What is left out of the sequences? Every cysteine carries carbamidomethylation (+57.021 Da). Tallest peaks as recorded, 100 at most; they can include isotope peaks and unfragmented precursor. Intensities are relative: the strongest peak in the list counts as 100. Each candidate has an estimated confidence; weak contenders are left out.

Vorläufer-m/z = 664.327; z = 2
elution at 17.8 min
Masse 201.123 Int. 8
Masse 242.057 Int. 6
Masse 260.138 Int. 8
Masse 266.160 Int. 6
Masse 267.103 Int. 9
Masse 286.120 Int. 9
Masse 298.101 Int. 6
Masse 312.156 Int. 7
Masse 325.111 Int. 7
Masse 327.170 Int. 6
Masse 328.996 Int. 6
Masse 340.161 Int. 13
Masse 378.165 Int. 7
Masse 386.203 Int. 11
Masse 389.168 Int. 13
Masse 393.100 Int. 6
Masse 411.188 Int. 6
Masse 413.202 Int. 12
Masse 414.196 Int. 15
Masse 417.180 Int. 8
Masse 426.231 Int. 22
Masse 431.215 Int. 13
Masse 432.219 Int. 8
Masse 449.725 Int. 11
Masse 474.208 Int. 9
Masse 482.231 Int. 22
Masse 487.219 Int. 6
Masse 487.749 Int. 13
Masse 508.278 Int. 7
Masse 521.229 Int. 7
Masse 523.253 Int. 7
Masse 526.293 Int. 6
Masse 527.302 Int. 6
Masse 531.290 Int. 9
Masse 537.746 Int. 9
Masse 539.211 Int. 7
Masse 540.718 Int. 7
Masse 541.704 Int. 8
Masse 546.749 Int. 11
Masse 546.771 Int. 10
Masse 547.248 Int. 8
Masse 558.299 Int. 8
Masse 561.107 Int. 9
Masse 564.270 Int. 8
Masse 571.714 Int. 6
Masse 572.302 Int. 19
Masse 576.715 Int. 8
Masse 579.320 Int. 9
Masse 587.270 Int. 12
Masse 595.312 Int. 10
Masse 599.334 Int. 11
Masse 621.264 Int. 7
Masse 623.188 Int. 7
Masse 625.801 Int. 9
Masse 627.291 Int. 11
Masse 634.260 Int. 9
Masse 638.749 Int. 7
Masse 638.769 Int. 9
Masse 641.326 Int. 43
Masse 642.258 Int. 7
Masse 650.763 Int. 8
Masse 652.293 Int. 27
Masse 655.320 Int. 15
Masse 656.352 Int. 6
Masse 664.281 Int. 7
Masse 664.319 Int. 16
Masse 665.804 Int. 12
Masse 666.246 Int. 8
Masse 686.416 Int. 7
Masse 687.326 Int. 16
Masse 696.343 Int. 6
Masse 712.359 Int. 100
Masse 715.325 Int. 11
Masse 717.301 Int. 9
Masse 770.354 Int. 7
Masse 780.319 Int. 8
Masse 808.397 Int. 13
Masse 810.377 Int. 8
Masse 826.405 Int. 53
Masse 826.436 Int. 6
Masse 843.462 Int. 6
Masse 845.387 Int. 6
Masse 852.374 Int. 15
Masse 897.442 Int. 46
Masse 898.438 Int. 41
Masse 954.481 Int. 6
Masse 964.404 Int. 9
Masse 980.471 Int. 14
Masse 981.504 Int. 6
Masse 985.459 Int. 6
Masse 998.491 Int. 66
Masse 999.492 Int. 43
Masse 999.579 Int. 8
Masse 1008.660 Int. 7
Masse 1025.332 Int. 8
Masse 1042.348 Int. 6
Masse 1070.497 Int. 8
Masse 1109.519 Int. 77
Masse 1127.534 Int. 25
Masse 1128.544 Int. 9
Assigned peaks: y4 = 526.29, y5 +D = 641.33, y6 +A = 712.36, y7 +N = 826.41, y8 +A = 897.44, y9 +T = 998.49, y10 +E = 1127.53, y10(2+) = 564.27, b2 +SL = 201.12, b4 +ET = 431.22, b7 +ANA = 687.33, y2-H2O = 266.16, y7-H2O = 808.40, y9-H2O = 980.47, y10-H2O = 1109.52, b3-H2O = 312.16, b4-H2O = 413.20, p-H2O(2+) = 655.32, internal-NADL = 414.20, y8+i = 898.44, y9+i = 999.49, y10+i = 1128.54
Assignment: SLETANADLEHK, very high, 99%
Mods: none
Intensity explained: 48%
Backbone bonds with an ion: 7 of 11
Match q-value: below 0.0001
Observed mass: 1326.639 Da
Order taken from the database: S1-L2, L9-K12

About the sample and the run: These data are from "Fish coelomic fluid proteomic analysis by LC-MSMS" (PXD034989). The proteins were cleaved with trypsin. Spectra from timsTOF Pro.